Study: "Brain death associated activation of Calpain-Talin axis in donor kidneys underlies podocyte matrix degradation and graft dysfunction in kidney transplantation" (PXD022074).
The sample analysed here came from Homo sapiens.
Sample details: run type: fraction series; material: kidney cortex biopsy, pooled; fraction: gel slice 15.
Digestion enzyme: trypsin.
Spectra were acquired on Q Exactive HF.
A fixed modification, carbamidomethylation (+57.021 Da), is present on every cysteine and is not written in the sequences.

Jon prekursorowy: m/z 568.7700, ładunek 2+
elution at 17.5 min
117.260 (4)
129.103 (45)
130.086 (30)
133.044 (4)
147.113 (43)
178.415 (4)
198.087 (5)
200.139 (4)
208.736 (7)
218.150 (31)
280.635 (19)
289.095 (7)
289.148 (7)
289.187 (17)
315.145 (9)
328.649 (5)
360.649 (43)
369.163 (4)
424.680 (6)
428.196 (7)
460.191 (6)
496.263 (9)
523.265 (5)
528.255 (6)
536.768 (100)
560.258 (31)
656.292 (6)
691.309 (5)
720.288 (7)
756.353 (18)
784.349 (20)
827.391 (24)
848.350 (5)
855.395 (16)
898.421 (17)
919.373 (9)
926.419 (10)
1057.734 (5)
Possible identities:
1. RAM[Oxidation]ANCQAAK: 99%
Mass error: +2.5 ppm | Matched intensity: 76% | Bonds covered: 6 of 9 | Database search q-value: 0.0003 | Protein: Fructose-bisphosphate aldolase B (ALDOB, P05062) | Position in protein: 331-340 | Observed mass: 1135.525 Da
Fragment ions:
precursor-64^2+: 536.768
y_1-18: 129.103
y_1: 147.113
b_6^2+: 360.649
y_2: 218.150
b_5: 560.258
y_1-17: 130.086
b_7-64: 784.349
b_5^2+: 280.635
y_3: 289.187
b_9-64: 926.419
b_8: 919.373
b_5-64: 496.263
b_6: 720.288
int CQ: 289.095
b_7^2+: 424.680
b_6-64: 656.292
b_8^2+: 460.191
b_7: 848.350
y_6: 691.309
y_2-18: 200.139
C(cam) immonium: 133.044